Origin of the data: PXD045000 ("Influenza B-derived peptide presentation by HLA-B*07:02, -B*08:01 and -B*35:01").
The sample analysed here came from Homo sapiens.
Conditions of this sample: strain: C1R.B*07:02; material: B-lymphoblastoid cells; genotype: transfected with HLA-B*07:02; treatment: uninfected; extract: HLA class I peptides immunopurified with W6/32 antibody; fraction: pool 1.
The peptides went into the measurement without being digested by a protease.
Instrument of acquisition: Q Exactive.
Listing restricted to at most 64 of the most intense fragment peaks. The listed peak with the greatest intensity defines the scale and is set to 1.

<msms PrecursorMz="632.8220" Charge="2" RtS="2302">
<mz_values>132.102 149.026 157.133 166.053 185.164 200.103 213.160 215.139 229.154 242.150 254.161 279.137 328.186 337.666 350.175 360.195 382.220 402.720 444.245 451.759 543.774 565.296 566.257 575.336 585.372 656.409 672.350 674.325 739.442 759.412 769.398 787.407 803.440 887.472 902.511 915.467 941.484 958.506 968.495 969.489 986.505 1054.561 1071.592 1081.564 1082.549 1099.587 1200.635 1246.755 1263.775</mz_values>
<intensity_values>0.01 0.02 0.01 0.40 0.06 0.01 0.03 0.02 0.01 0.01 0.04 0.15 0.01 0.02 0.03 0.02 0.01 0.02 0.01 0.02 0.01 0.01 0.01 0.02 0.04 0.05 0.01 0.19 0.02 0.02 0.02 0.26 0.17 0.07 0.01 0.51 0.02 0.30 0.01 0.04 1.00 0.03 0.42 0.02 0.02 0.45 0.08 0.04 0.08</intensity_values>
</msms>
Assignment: RPQYEIQAIM(+15.99) - firm, 99%
Modified residues: oxidation on M10
Molecular formula: C55H89N15O17S
Calculated monoisotopic mass: 1263.6282 Da
Error: +1.0 ppm
Matched intensity: 81%
Protein's organism: Homo sapiens
Neutral mass: 1263.629 Da
Residues the ladder does not order: R1-P2, Y4-E5
Marked peaks:
mz,ion
166.053,y1
200.103,int(QA)
215.139,y2-CH4SO
242.150,int(IQ)
254.161,b2
279.137,y2
337.666,b5^2
350.175,y3
382.220,b3
674.325,b5
759.412,a6
769.398,b6-H2O
787.407,b6
887.472,a7
915.467,b7
958.506,a8
968.495,b8-H2O
986.505,b8
1071.592,a9
1099.587,b9